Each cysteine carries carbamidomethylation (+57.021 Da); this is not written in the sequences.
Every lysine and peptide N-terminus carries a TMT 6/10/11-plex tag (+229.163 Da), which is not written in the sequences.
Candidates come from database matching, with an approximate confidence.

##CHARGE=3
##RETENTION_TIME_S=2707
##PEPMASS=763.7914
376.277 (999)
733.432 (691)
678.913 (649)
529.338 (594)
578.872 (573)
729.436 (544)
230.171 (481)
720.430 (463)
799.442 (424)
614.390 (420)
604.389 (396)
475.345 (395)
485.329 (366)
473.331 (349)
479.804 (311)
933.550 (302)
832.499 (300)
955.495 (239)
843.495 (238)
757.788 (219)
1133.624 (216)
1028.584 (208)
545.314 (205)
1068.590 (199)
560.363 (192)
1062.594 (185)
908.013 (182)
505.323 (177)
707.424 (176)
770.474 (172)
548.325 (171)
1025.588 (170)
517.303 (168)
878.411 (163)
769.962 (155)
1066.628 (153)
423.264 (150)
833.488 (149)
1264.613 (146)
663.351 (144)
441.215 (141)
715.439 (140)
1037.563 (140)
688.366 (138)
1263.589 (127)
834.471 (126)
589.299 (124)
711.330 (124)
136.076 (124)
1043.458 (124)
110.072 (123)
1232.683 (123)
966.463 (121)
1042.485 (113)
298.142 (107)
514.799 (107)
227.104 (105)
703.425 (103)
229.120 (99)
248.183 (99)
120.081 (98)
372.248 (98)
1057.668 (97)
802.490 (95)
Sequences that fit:
- EKELVVAETVEEVK (secure, 99%)
Modified residues: only the fixed ones | Theoretical neutral mass: 2288.3448 Da | Precursor mass error: +3.3 ppm | Intensity explained: 57% | Observed mass: 2288.352 Da
Annotated peaks: internal VE = 229.120; whole tag = 230.171; y1 = 376.277; b3++ = 423.264; y2 = 475.345; b4++ = 479.804; b5++ = 529.338; b6++ = 578.872; y3 = 604.389; b7++ = 614.390; b8++ = 678.913; b9-H2O++ = 720.430; b9++ = 729.436; y4 = 733.432; precursor-H2O+++ = 757.788; b10-H2O++ = 769.962; y5 = 832.499; b11++ = 843.495; b12++ = 908.013; y6 = 933.550; b5 = 1057.668; y7 = 1062.594; y8 = 1133.624

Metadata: Taxonomy: Rattus norvegicus. Conditions of this sample: material: adenohypophysis; multiplexed conditions: negative control and GnRH (gonadorelin) treated. The protein sample was treated with trypsin for digestion. Instrument and fragmentation method: Q Exactive HF, HCD.